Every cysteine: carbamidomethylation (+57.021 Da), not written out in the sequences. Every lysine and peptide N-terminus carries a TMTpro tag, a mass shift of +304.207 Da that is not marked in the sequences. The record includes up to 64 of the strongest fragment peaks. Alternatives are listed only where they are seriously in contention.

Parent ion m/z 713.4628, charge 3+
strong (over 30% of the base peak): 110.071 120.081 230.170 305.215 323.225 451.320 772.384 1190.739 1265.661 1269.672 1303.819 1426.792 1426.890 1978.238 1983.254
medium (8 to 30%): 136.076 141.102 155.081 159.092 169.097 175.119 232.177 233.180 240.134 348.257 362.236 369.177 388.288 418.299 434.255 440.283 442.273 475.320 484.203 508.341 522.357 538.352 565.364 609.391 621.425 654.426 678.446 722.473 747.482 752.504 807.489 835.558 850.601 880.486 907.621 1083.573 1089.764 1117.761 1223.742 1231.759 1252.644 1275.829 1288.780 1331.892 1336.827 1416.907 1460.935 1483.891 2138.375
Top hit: GIKPITLELGGK (prob. 0.99)
Elemental formula: C80[13C]21H175N17[15N]6O25 | Calculated monoisotopic mass: 2137.3656 Da | Precursor error: +0.4 ppm | Explained intensity: 22% | Backbone bonds with an ion: 9 of 11
What each peak is:
ion	m/z
whole tag	305.215
b(1)	362.236
y(1)	451.320
b(2)	475.320
y(2)	508.341
y(3)	565.364
y(4)	678.446
y(5)	807.489
b(3)	907.621
a(5)	1089.764
b(5)	1117.761
y(9)	1231.759
b(7)	1331.892
b(8)	1460.935
parent	2138.375

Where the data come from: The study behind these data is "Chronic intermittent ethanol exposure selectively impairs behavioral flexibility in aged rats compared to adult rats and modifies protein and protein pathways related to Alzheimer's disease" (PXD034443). The biological material was derived from Rattus norvegicus. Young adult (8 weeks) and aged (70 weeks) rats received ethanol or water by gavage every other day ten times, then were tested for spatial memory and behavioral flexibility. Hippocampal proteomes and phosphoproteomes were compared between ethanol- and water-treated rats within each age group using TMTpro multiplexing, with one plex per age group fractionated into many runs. Recorded for this sample: material: hippocampus; time: young adult (8 weeks old at start); tmt mix: ethanol gavage and water gavage rats; fraction: 22. Digestion was done with trypsin. Spectra were acquired on Q Exactive HF.